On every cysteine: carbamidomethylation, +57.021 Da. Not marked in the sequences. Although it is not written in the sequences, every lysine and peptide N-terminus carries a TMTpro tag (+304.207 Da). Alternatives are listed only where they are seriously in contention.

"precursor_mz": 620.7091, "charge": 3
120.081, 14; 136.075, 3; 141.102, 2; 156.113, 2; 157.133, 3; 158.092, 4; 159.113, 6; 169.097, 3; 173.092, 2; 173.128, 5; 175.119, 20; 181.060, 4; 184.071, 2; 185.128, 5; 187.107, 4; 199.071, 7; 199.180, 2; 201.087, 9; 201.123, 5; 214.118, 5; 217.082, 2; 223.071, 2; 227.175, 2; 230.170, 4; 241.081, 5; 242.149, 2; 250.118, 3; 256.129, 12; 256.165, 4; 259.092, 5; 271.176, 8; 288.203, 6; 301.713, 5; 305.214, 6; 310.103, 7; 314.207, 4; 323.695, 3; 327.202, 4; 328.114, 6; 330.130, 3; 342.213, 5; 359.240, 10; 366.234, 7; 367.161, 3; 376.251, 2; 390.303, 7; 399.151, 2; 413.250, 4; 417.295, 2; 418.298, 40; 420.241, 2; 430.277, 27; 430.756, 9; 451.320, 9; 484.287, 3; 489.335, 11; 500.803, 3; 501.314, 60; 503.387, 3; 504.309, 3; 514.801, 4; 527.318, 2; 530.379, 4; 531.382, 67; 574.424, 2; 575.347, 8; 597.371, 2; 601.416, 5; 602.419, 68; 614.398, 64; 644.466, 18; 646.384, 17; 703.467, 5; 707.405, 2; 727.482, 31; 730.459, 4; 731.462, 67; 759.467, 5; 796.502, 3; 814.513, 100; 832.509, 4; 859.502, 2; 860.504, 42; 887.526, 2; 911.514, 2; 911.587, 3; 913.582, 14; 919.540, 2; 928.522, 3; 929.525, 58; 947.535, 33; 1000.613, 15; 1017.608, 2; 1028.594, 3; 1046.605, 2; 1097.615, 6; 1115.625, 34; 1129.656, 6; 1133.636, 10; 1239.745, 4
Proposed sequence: LIAEESVSLLAAALR (high)
Chemical formula: C77[13C]7H147N19[15N]2O25
Precursor mass error: +0.1 ppm
From protein: Monofunctional C1-tetrahydrofolate synthase, mitochondrial (Mthfd1l, Q3V3R1)
Location: 311-325
Neutral mass: 1859.105 Da
Matched peaks: 814.513 = y8; 602.419 = b3; 531.382 = b2; 731.462 = b4; 614.398 = y6; 501.314 = y5; 929.525 = b6-H2O; 860.504 = b5; 418.298 = b1; 1115.625 = b8-H2O; 947.535 = b6; 727.482 = y7; 430.277 = y4; 175.119 = y1; 1000.613 = y10; 913.582 = y9; 1133.636 = b8; 359.240 = y3; 201.087 = internal-AE; 271.176 = y2-NH3; 199.071 = internal-ES-H2O; 390.303 = a1; 159.113 = internal-SV-CO; 288.203 = y2; 305.214 = intact tag; 1129.656 = y11; 259.092 = internal-EE; 201.123 = internal-SL; 342.213 = y3-NH3; 173.128 = internal-SL-CO; 214.118 = internal-AAA; 241.081 = internal-EE-H2O; 703.467 = a4; 185.128 = internal-IA; 327.202 = internal-LAAA; 256.165 = internal-LAA; 187.107 = internal-SV; 314.207 = internal-SLL; 158.092 = y1-NH3; 832.509 = a5; 413.250 = y4-NH3; 330.130 = internal-AEE; 169.097 = internal-SV-H2O; 796.502 = y8-H2O; 157.133 = internal-IA-CO; 1028.594 = b7-H2O; 484.287 = y5-NH3; 503.387 = a2; 199.180 = internal-LL-CO; 919.540 = a6; 173.092 = internal-AE-CO; 420.241 = y12³⁺; 227.175 = internal-LL; 574.424 = a3; 217.082 = internal-ES; 597.371 = y6-NH3; 1046.605 = b7

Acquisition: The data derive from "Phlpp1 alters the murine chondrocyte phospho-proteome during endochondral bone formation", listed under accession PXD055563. The sample was taken from Mus musculus. Digest: trypsin. Instrument | Orbitrap Fusion Lumos.